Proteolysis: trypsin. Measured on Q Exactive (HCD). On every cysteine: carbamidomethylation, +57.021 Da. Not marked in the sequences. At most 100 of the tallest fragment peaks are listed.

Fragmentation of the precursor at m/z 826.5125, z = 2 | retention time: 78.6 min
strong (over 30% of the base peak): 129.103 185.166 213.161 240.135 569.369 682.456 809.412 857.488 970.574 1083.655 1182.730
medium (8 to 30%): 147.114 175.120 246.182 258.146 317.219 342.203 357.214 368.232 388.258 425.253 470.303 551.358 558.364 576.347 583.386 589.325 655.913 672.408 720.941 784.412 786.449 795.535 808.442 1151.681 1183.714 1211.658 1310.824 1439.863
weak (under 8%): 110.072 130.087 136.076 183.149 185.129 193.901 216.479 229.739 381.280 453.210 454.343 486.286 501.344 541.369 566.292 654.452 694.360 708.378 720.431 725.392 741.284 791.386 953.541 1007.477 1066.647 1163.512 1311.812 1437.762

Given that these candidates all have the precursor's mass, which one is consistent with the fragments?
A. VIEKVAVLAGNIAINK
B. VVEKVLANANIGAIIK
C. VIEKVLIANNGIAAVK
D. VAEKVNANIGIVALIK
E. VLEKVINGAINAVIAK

Select C (VIEKVLIANNGIAAVK). Matched b and y ions stand at 13 for A, 4 for B, 24 for C, 1 for D and 16 for E.

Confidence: confident, 99%
Annotated peaks: y1-H2O at 129.103; y1-NH3 at 130.087; y1 at 147.114; internal IA at 185.129; a2 at 185.166; b2 at 213.161; internal EK-H2O at 240.135; y2 at 246.182; internal EK at 258.146; y3 at 317.219; b3 at 342.203; internal EKV at 357.214; y4 at 388.258; internal KVLI at 454.343; b4 at 470.303; y5 at 501.344; b5-H2O at 551.358; y6 at 558.364; b5 at 569.369; b11^2 at 576.347; y13^2 at 655.913; y7 at 672.408; b6 at 682.456; y14^2 at 720.431; y8 at 786.449; b7 at 795.535; y9 at 857.488; y10-NH3 at 953.541; y10 at 970.574; y11-NH3 at 1066.647; y11 at 1083.655; b11 at 1151.681; y12 at 1182.730; y13 at 1310.824; y14 at 1439.863